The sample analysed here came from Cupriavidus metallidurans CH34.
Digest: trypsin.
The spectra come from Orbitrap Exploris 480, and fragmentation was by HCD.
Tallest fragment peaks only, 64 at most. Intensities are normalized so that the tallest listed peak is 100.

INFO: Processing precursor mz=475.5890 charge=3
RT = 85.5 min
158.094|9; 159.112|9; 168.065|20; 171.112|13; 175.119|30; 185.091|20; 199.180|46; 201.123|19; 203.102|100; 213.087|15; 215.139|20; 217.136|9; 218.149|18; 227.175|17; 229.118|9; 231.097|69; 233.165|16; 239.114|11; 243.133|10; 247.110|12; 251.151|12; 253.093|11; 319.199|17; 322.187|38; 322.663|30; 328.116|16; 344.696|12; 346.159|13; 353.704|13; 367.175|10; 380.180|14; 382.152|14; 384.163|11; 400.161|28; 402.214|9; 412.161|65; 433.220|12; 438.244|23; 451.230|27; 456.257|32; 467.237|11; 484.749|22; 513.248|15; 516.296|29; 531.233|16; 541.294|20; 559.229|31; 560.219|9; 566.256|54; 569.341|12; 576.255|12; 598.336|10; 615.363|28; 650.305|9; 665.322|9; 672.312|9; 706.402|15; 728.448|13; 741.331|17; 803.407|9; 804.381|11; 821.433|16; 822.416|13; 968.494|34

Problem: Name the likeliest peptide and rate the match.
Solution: TEIIFDHIHTAK - 99%

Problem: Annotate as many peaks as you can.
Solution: 201.123 y2-NH3 | 203.102 a2 | 213.087 b2-H2O | 218.149 y2 | 231.097 b2 | 319.199 y3 | 344.696 y6-H2O²⁺ | 353.704 y6²⁺ | 400.161 internal FDH | 402.214 y7-H2O²⁺ | 438.244 y4-H2O | 456.257 y4 | 484.749 y8²⁺ | 513.248 internal IFDH | 541.294 y9²⁺ | 569.341 y5 | 706.402 y6 | 803.407 y7-H2O | 821.433 y7 | 968.494 y8

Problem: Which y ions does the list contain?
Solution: y2, y3, y4, y5, y6, y7, y8 and y9.

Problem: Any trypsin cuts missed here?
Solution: It has none.

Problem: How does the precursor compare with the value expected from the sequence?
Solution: The theoretical value, m/z 475.5893, yields a relative error of -0.6 ppm.

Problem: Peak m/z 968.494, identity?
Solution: m/z 968.494 corresponds to y8, i.e. the last 8 residues (FDHIHTAK), charge 1+.